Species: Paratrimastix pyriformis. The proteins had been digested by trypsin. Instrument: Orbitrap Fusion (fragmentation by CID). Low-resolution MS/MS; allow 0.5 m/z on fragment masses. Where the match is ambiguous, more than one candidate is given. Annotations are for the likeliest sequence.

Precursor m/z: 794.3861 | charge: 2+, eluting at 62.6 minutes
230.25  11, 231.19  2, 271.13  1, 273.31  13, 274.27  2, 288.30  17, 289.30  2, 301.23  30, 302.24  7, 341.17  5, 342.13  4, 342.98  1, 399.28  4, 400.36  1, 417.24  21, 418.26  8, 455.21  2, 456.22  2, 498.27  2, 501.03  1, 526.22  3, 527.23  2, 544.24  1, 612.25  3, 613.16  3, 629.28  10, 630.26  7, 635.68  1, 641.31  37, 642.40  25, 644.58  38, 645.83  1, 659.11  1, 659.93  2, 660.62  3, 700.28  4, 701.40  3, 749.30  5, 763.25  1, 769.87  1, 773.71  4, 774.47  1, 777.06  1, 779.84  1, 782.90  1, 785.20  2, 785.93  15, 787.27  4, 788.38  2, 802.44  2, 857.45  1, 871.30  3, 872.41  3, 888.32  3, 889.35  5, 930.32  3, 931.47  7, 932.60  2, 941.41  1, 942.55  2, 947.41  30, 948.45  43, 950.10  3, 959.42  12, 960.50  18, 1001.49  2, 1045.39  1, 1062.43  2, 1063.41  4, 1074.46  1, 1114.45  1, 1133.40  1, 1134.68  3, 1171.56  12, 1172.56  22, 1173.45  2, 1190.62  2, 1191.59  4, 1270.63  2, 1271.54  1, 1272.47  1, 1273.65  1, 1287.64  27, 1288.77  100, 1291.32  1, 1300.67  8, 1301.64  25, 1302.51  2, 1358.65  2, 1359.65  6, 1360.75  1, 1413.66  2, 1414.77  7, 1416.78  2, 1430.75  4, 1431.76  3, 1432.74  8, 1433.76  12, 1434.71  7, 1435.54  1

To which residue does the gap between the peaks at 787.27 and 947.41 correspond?
A residue mass of 160.03, that of cysteine (C) with carbamidomethylation, matches the observed gap of 160.14.

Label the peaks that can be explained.
644.58,y12²⁺
641.31,b5
947.41,y8
301.23,b1
1287.64,y12
1172.56,y11-H2O
417.24,y3
288.30,y2
273.31,a1
959.42,b8
1171.56,b10
629.28,y5
418.26,y3+i
1300.67,b11
931.47,a8
700.28,y6
399.28,y3-H2O
787.27,y7
930.32,y8-NH3
612.25,y5-NH3
888.32,b7
526.22,b4
1190.62,y11
1413.66,b12
1062.43,y9
788.38,y7+i
400.36,y3-H2O+i

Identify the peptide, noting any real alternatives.
(+229.16)-APGADC(+57.02)SAPDEIR, almost certain